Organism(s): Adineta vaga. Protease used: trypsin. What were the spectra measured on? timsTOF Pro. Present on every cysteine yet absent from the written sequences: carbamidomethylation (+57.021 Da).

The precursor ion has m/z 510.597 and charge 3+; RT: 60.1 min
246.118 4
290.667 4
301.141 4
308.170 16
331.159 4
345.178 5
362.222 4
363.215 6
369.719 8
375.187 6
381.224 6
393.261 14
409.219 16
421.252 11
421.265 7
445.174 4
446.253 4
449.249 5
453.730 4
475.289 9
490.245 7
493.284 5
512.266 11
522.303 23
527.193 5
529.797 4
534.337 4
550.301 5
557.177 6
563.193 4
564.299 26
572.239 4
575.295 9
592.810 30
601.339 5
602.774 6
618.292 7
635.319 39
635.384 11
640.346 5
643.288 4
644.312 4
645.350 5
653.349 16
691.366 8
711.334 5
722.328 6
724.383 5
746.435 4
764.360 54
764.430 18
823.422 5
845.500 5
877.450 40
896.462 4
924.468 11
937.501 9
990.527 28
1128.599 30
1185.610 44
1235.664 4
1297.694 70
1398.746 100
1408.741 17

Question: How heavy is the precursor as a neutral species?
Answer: 1528.769 Da, calculated as (m/z − 1.00728) × 3.

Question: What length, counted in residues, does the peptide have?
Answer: It has 13 residues.

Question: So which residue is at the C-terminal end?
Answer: Lysine, i.e. K.

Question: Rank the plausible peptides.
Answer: MTIGHLIECLQSK (99%)

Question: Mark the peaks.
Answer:
- 1398.746: y12
- 1297.694: y11
- 764.360: y6
- 877.450: y7
- 635.319: y5
- 592.810: y10(2+)
- 990.527: y8
- 564.299: y9(2+)
- 409.219: int TIGH
- 308.170: int IGH
- 653.349: b6
- 475.289: y4
- 691.366: y12-NH3(2+)
- 618.292: y5-NH3
- 640.346: y11-H2O(2+)
- 345.178: y3-NH3